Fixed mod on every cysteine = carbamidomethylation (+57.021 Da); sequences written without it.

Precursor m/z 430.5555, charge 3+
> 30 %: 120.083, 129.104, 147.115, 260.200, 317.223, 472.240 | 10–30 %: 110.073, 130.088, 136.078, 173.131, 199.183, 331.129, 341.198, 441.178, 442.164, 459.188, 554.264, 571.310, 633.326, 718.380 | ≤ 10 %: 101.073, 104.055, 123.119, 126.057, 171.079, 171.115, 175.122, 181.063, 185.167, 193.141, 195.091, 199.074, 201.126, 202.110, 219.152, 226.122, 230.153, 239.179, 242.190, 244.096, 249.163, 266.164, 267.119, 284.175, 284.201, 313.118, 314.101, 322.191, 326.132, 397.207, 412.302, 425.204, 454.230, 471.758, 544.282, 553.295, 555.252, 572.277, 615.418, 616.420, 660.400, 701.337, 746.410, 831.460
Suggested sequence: QSDQIFVMGHK
Probability correct: 99%
Close rivals: none in contention
Modified residues: none; Mass error: +16.5 ppm; Share of listed intensity explained: 66%; Backbone bonds with an ion: 8 of 10; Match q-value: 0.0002
Interpreted peaks: {"a1": 101.07, "Imm-M": 104.06, "Imm-H": 110.07, "Imm-F": 120.08, "y1-18": 129.10, "y1-17": 130.09, "y1": 147.12, "GH internal": 195.09, "b2-17": 199.07, "DQ internal": 244.10, "y2-18": 266.16, "y2": 284.18, "b3-18": 313.12, "b3-17": 314.10, "MGH internal": 326.13, "b3": 331.13, "y3": 341.20, "VMGH internal": 425.20, "b4-18": 441.18, "b4-17": 442.16, "y4-18": 454.23, "b4": 459.19, "y8-17^2+": 471.76, "y4": 472.24, "a5": 544.28, "b5-18": 554.26, "b5-17": 555.25, "y5": 571.31, "b5": 572.28, "b6-18": 701.34, "y6": 718.38, "y7": 831.46}

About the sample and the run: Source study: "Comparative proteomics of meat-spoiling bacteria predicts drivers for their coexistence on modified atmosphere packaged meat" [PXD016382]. Cells lysed in 8 M urea by bead beating, reduced (DTT), alkylated (chloroacetamide), trypsin digested, desalted; nanoLC C18 50 min gradient on Q Exactive HF-X, DDA, HCD, positive mode, label-free quantification. Experimental condition: material: bacterial cells; medium: meat simulation medium; time: exponential growth phase. Cleaved with trypsin. Measured on Q Exactive HF-X (HCD).